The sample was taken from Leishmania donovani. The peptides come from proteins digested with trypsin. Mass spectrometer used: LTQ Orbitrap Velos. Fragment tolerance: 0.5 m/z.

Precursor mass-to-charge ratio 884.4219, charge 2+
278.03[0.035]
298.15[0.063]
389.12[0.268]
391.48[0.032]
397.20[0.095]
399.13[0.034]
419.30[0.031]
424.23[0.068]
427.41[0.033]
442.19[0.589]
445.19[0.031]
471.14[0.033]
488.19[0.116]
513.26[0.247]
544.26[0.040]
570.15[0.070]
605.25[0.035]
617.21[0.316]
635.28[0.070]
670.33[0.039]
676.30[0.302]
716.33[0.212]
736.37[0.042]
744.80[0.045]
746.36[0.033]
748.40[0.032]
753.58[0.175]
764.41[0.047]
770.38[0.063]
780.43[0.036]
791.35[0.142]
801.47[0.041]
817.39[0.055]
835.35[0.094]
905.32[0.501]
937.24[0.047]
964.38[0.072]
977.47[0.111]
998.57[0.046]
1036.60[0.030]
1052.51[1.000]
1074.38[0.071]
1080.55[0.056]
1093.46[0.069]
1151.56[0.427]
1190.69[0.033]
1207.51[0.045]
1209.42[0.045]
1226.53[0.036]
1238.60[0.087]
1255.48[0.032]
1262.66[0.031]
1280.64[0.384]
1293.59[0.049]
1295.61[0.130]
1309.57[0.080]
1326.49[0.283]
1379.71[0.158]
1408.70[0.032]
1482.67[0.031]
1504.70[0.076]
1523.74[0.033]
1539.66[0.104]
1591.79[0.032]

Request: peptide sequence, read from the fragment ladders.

A neutral mass of 1766.829 Da follows from the precursor at m/z 884.4219 with charge 2+.

y ions, from the C-terminus, starting at water plus a proton (19.018):
y(n) 442.19: +423.17 = an open gap
y(n) 513.26: +71.07 = A
y(n) 676.30: +163.04 = Y
y(n) 791.35: +115.05 = D
y(n) 905.32: +113.97 = N
y(n) 1052.51: +147.19 = F
y(n) 1151.56: +99.05 = V
y(n) 1280.64: +129.08 = E
y(n) 1379.71: +99.07 = V
y(n) 1539.66: +159.95 = C(+57.02)
Step from the final y ion to the whole peptide (MH+): 228.18 = a gap that may be D + L/I, or E + V, or M + P, or N + N (this step gives no order)

b series, read from the N-terminus, starting from a proton (1.007):
b(n) 389.12: +388.11 = an open gap
b(n) 488.19: +99.07 = V
b(n) 617.21: +129.02 = E
b(n) 716.33: +99.12 = V
b(n) 977.47: +261.14 = a gap that may be C(+57.02) + T, or F + N, or M(+15.99) + N (this step gives no order)
b(n) 1255.48: +278.01 = a gap that may be D + Y, or F + M, or M + M(+15.99) (this step gives no order)
b(n) 1326.49: +71.01 = A
Final b -> MH+ less water: 423.34 = an open gap

Partial sequence: {228.18}C(+57.02)VEVFNDYA{423.17}.

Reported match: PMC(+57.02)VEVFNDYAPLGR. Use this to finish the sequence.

PM accounts for the 228.18 gap (calc. 228.093).
PLGR accounts for the 423.17 gap (calc. 423.259).
Its calculated mass is 1766.812 Da, and the precursor gives 1766.829.

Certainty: very high, 99%
Annotated peaks: 389.12 = b(3); 424.23 = y(4)-H2O; 442.19 = y(4); 471.14 = b(4)-NH3; 488.19 = b(4); 513.26 = y(5); 617.21 = b(5); 676.30 = y(6); 716.33 = b(6); 770.38 = y(13)^2; 791.35 = y(7); 835.35 = a(7); 905.32 = y(8); 977.47 = b(8); 1052.51 = y(9); 1074.38 = b(9)-H2O; 1151.56 = y(10); 1238.60 = b(10)-NH3; 1255.48 = b(10); 1262.66 = y(11)-H2O; 1280.64 = y(11); 1309.57 = b(11)-NH3; 1326.49 = b(11); 1379.71 = y(12); 1539.66 = y(13)